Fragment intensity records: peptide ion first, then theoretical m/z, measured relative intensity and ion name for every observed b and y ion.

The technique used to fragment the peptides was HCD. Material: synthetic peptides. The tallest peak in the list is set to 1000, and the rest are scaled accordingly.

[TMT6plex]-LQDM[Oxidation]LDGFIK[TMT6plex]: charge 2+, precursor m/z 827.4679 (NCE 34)
> 343.254|400 b1
> 376.276|630 y1
> 471.313|220 b2
> 489.360|190 y2
> 586.340|780 b3
> 636.428|60 y3
> 656.344|20 y9^2
> 693.450|1000 y4
> 733.375|60 b4
> 808.477|210 y5
> 846.459|60 b5
> 921.561|140 y6
> 961.486|260 b6
> 1018.508|20 b7
> 1068.596|120 y7
> 1165.576|80 b8
> 1183.623|50 y8
> 1278.660|80 b9
> 1311.682|40 y9

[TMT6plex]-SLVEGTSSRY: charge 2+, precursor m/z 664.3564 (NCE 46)
> 182.081|60 y1
> 317.202|860 b1
> 338.182|80 y2
> 425.214|70 y3
> 430.286|1000 b2
> 512.246|70 y4
> 529.355|780 b3
> 573.819|40 b9^2
> 613.294|20 y5
> 658.397|470 b4
> 670.315|280 y6
> 715.419|360 b5
> 799.358|70 y7
> 816.466|100 b6
> 898.427|70 y8
> 903.498|30 b7
> 1011.511|70 y9

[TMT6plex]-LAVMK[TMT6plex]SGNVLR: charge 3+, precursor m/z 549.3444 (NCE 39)
> 175.119|1000 y1
> 288.203|50 y2
> 343.254|280 b1
> 387.271|20 y3
> 414.291|170 b2
> 501.333|180 b5^2
> 513.360|130 b3
> 544.849|60 b6^2
> 558.336|40 y5
> 567.337|80 y8^2
> 573.359|110 b7^2
> 616.871|140 y9^2
> 630.381|640 b8^2
> 644.400|40 b4
> 645.368|60 y6
> 652.390|270 y10^2
> 679.915|250 b9^2
> 736.457|150 b10^2
> 1002.626|10 y7

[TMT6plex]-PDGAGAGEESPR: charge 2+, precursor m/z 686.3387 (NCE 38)
> 175.119|340 y1
> 272.172|220 y2
> 359.204|550 y3
> 442.250|1000 b2
> 488.246|360 y4
> 499.271|90 b3
> 570.308|180 b4
> 627.330|130 b5
> 674.310|90 y6
> 698.367|210 b6
> 745.348|70 y7
> 755.389|210 b7
> 802.369|170 y8
> 884.431|340 b8
> 930.428|960 y10
> 1013.474|370 b9
> 1045.454|90 y11
> 1100.506|200 b10

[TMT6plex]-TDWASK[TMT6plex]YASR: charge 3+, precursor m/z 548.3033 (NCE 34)
> 175.119|310 y1
> 262.151|30 y2
> 331.218|60 b1
> 333.188|20 y3
> 446.245|620 b2
> 470.774|50 y6^2
> 496.251|40 y4
> 506.293|60 y7^2
> 574.329|350 b6^2
> 599.333|1000 y8^2
> 632.324|70 b3
> 655.861|170 b7^2
> 656.846|120 y9^2
> 691.379|200 b8^2
> 703.361|40 b4
> 734.895|220 b9^2
> 940.541|10 y6

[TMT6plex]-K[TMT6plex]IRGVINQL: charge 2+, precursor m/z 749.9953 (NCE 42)
> 132.102|49 y1
> 260.160|98 y2
> 374.203|73 y3
> 457.321|219 b4^2
> 506.855|305 b5^2
> 563.397|244 b6^2
> 587.428|415 b1
> 620.419|1000 b7^2
> 684.448|439 b8^2
> 700.512|171 b2
> 799.478|134 y7
> 912.562|171 y8
> 1012.703|85 b5
> 1125.787|85 b6
> 1239.830|85 b7

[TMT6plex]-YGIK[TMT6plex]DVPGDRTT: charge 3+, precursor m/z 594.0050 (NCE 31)
> 120.066|20 y1
> 221.113|20 y2
> 377.214|210 y3
> 393.234|50 b1
> 450.255|20 b2
> 460.802|50 b4^2
> 518.316|1000 b5^2
> 563.339|20 b3
> 567.850|430 b6^2
> 609.338|40 y9^2
> 644.887|30 b8^2
> 646.315|160 y6
> 665.880|20 y10^2
> 694.391|70 y11^2
> 702.400|280 b9^2
> 745.384|280 y7
> 860.411|10 y8

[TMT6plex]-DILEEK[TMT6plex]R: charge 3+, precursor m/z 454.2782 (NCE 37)
> 175.119|630 y1
> 266.692|1000 y2^2
> 331.213|360 y3^2
> 345.197|600 b1
> 395.735|40 y4^2
> 452.277|90 y5^2
> 458.281|630 b2
> 508.819|630 y6^2
> 532.377|20 y2
> 571.365|380 b3
> 593.858|330 b6^2
> 700.408|340 b4
> 790.462|30 y4
> 829.450|270 b5
> 903.546|10 y5

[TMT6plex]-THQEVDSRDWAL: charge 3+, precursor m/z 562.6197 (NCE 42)
> 132.102|200 y1
> 203.139|50 y2
> 234.642|210 b2^2
> 298.671|470 b3^2
> 331.218|510 b1
> 363.193|260 b4^2
> 468.277|1000 b2
> 596.335|120 b3
> 649.320|280 b9^2
> 725.378|60 b4
> 747.378|510 y6
> 862.405|240 y7
> 939.473|80 b6
> 961.474|140 y8
> 1090.516|110 y9